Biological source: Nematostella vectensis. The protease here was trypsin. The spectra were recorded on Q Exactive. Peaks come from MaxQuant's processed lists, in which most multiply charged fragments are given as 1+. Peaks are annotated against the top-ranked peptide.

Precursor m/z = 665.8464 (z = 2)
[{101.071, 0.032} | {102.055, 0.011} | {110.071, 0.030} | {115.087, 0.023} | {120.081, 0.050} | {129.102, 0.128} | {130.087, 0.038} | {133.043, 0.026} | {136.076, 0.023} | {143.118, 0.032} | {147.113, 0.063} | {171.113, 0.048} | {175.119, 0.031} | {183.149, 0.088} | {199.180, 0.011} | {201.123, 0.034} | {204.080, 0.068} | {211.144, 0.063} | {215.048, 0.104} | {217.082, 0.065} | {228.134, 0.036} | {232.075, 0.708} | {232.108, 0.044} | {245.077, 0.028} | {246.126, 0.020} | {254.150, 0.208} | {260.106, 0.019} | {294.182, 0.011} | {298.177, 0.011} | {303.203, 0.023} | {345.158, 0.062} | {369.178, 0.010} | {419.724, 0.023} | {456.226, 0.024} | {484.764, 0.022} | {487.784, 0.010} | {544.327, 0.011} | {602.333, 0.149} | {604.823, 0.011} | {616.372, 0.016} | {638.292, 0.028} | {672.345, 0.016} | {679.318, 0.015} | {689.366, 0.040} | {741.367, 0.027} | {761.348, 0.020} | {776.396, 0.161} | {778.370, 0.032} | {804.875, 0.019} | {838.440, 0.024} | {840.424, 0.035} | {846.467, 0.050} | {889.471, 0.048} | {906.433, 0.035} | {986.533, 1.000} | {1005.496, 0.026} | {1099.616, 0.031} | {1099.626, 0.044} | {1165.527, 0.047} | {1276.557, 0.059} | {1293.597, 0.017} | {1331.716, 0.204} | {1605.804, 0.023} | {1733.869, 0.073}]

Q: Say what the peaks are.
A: 147.113 [y1 +K]; 602.333 [y6]; 689.366 [y7 +S]; 776.396 [y8 +S]; 986.533 [y10 +PL]; 1099.616 [y11 +I]; 232.075 [b2 +AC[+57.0215]]; 345.158 [b3 +I]; 129.102 [y1-H2O]; 130.087 [y1-NH3]; 484.764 [y10-H2O^2]; 204.080 [a2]; 143.118 [AV-CO internal]; 171.113 [AV internal]; 183.149 [IP-CO internal]; 201.123 [LS internal]; 211.144 [IP internal]; 260.106 [GMA internal]; 298.177 [PLS internal]; 456.226 [PGMAV internal]; 133.043 [imm. C(cam)]

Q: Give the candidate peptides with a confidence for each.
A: AC[+57.0215]IPLSSPGMAVK
Probability: 0.99

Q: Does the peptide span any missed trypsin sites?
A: No missed cleavages.

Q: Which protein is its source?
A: Nucleoporin Nup37 (NEMVEDRAFT_v1g242089, A7S101), residues 159 to 171.